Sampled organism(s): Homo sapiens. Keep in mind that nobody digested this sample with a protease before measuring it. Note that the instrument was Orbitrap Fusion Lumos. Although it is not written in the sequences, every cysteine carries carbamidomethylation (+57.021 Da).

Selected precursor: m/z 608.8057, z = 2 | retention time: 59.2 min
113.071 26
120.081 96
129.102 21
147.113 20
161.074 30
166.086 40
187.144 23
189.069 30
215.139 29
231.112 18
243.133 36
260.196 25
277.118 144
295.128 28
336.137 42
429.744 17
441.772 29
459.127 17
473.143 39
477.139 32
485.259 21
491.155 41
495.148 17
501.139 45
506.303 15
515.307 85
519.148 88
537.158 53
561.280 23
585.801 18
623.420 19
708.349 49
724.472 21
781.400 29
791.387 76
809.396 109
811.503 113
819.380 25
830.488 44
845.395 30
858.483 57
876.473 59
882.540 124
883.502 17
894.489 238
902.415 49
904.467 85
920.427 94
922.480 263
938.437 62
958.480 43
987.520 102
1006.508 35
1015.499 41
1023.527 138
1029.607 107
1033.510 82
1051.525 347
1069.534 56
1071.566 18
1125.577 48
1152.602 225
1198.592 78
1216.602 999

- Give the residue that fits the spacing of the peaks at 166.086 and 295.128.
  The residue matching the gap of 129.042 is glutamate (E), residue mass 129.043.

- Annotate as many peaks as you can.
  y1 166.086, y2 295.128, b4 561.280, b5 708.349, b6 809.396, b7 922.480, b8 1051.525, y2-H2O 277.118, b6-H2O 791.387, b7-CH4SO 858.483, b7-H2O 904.467, b8-CH4SO 987.520, b8-H2O 1033.510, a6 781.400, a7 894.489, a8 1023.527, p 1216.602, Imm-F 120.081

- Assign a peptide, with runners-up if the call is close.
  * M[Oxidation]RKEFTLEF	very high

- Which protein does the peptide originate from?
  Sarcoplasmic/endoplasmic reticulum calcium ATPase 3 (ATP2A3, Q93084), residues 479 to 487.